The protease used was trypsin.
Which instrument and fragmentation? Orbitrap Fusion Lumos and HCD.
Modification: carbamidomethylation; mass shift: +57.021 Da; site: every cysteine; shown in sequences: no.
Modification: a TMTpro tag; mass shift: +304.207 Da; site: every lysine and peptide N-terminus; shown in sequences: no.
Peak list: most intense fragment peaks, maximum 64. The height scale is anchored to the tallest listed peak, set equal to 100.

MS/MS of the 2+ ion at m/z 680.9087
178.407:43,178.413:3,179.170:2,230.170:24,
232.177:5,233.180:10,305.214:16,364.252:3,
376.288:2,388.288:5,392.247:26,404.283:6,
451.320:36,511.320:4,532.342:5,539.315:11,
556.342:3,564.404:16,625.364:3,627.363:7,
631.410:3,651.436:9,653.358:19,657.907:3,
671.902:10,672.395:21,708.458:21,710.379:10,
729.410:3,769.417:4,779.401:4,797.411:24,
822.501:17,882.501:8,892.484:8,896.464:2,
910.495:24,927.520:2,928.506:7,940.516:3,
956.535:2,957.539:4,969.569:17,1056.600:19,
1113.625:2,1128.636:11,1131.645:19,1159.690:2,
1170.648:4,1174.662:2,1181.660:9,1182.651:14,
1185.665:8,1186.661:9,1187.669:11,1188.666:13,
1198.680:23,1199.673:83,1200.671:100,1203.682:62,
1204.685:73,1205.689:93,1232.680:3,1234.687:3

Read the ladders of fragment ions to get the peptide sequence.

Charge 2+ and m/z 680.9087 put the neutral mass of the precursor at 1359.803 Da.

y series, reading in from the C-terminus, initial value water plus a proton (19.018):
y1 451.320: +432.302 = K(+304.21)
y2 564.404: +113.084 = L/I
y3 651.436: +87.032 = S
y4 708.458: +57.022 = G
y5 822.501: +114.043 = N
y6 969.569: +147.068 = F
MH+ exceeds the last y ion by 391.24, corresponding to S with the terminal +304.21

b series | from N-terminus | start H+ (1.007):
b1 392.247: +391.240 = S with the terminal +304.21
b2 539.315: +147.068 = F
b3 653.358: +114.043 = N
b4 710.379: +57.021 = G
b5 797.411: +87.032 = S
b6 910.495: +113.084 = L/I
Step from the last b ion to MH+ less water: 432.30 = K(+304.21)

Spectrum assigned to SFNGSLK (calc. 1359.801 Da). Caveat: nothing in these steps tells L from I.

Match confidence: firm, 99%
Matched peaks: y1 +K (451.320) | y2 +L (564.404) | y3 +S (651.436) | y4 +G (708.458) | y5 +N (822.501) | y6 +F (969.569) | b1 +S (392.247) | b2 +F (539.315) | b3 +N (653.358) | b4 +G (710.379) | b5 +S (797.411) | b6 +L (910.495) | b5-H2O (779.401) | b6-H2O (892.484) | a1 (364.252) | a2 (511.320) | a3 (625.364) | a5 (769.417) | a6 (882.501) | parent-H2O^2 (671.902) | parent-NH3^2 (672.395) | tag ion (305.214)